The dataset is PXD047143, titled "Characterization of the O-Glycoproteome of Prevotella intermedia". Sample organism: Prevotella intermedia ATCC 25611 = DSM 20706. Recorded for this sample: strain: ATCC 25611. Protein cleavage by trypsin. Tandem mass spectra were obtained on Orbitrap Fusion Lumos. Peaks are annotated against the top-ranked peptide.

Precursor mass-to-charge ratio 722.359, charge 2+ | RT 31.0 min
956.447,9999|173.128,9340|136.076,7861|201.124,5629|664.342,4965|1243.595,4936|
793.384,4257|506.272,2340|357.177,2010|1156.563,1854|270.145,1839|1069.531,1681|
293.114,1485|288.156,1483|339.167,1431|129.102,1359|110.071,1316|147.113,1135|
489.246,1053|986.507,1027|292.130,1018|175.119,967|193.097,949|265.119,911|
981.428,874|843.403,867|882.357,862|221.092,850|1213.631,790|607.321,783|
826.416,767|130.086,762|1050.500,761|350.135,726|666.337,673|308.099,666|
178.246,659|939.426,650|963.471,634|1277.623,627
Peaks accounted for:
175.119: y1+
506.272: y4+
607.321: y5+
664.342: y6+
793.384: y7+
956.447: y8+
1069.531: y9+
1156.563: y10+
1243.595: y11+
201.124: b2+
288.156: b3+
489.246: y4-NH3+
939.426: y8-NH3+
270.145: b3-H2O+
357.177: b4-H2O+
173.128: a2+
265.119: int YE-CO
293.114: int YE
350.135: int YEG
136.076: imm(Y)
Possible peptides: {"TVSSIYEGTPAYR": "99%"}
Molecular formula: C64H98N16O22
Matched intensity: 78%
Backbone bonds with an ion: 9 of 12
Precursor neutral mass: 1442.703 Da